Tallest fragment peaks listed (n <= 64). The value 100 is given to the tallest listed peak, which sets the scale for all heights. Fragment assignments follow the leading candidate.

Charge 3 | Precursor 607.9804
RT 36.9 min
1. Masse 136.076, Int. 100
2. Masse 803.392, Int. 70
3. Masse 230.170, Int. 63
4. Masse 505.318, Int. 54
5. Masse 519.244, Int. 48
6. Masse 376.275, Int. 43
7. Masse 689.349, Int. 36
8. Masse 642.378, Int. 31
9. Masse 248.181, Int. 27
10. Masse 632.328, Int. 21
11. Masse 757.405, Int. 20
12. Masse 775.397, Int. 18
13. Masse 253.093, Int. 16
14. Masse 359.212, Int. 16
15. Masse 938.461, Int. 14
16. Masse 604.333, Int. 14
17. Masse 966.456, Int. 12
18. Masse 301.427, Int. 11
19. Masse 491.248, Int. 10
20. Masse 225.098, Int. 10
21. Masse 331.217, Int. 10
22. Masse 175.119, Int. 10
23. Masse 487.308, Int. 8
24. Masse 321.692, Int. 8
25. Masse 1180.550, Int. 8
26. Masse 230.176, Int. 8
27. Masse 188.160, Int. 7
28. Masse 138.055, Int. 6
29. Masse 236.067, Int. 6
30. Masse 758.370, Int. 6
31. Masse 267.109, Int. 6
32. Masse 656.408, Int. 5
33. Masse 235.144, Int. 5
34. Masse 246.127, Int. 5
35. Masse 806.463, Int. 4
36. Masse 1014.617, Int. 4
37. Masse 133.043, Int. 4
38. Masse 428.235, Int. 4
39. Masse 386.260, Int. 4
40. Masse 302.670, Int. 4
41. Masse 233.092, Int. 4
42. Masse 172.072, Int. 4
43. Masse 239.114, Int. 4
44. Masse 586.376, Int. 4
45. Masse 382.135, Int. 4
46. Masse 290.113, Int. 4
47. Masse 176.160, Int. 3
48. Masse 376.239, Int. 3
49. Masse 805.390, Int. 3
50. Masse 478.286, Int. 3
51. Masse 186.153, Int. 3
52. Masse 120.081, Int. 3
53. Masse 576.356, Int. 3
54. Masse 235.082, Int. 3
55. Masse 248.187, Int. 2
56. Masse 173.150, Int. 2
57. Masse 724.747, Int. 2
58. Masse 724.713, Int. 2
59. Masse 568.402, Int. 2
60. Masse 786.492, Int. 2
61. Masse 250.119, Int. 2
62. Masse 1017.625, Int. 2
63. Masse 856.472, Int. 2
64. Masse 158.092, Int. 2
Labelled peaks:
376.275	y1
505.318	y2
642.378	y3
321.692	y3²⁺
757.405	y4
856.472	y5
359.212	b1
519.244	b2
632.328	b3
689.349	b4
803.392	b5
966.456	b6
1180.550	b8
487.308	y2-H2O
331.217	a1
491.248	a2
604.333	a3
775.397	a5
938.461	a6
172.072	GN internal
225.098	DH-CO internal
239.114	HE-CO internal
253.093	DH internal
267.109	HE internal
382.135	DHE internal
133.043	imm. C(cam)
136.076	imm. Y
230.170	whole tag
Best hit: (tmt)-EC(cam)IGNYVDHEK(tmt)
Match probability: 0.99
Close rivals: none close
Calculated monoisotopic mass: 1820.9133 Da; Precursor mass error: +3.3 ppm; Cleavages seen: 10 of 10; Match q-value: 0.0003; From protein: Voltage-dependent R-type calcium channel subunit alpha-1E (Cacna1e, Q61290); Position in protein: 1331-1341; Taxon: Mus musculus; Stretches of unproven order: none

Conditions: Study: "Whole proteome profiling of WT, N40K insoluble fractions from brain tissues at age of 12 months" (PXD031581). The sample analysed here came from Mus musculus. The sample: run type: fraction series; material: hippocampus; time: 12 months of age; extract: RIPA-insoluble fraction (8 M urea, 2% SDS); tmt mix: wild type and N40K transgenic; fraction: 32. Digestion: trypsin. Instrument and fragmentation method: Q Exactive HF, HCD.